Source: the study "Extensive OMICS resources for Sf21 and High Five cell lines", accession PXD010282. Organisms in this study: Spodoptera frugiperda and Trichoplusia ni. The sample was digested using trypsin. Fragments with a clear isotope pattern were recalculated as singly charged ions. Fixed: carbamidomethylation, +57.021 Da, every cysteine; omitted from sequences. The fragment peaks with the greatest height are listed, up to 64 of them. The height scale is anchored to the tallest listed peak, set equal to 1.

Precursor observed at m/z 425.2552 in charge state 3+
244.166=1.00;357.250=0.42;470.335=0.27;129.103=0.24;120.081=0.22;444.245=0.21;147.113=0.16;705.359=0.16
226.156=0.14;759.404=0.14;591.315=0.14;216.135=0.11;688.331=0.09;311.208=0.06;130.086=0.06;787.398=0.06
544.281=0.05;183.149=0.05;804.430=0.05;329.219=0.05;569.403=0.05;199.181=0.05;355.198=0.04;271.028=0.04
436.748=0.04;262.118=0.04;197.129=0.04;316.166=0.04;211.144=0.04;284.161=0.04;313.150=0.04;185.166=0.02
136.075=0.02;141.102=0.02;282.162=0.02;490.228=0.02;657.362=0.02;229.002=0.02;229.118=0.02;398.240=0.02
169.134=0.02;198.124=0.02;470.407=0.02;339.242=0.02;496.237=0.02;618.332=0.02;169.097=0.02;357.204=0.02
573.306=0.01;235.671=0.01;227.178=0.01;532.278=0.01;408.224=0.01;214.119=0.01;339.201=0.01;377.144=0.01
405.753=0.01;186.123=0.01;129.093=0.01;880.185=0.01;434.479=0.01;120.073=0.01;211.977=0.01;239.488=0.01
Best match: SKLDFNVILPK
How sure: confident, 99%
Chemical formula: C60H100N14O16; Theoretical neutral mass: 1272.7442 Da; Measured neutral mass: 1272.744 Da
Labelled peaks: y1 147.113, y2 244.166, y3 357.250, y4 470.335, y4++ 235.671, y5 569.403, b2 216.135, b3 329.219, b4 444.245, b5 591.315, b6 705.359, b7 804.430, y1-H2O 129.103, y1-NH3 130.086, y2-H2O 226.156, y3-H2O 339.242, b2-H2O 198.124, b3-H2O 311.208, b5-H2O 573.306, b6-NH3 688.331, b7-NH3 787.398, internal-LP-CO 183.149, internal-NV-CO 186.123, internal-IL-CO 199.181, internal-LP 211.144, internal-NV 214.119, internal-IL 227.178, internal-LD 229.118, internal-FN 262.118, internal-DFN 377.144, internal-LDFN 490.228, imm. F 120.081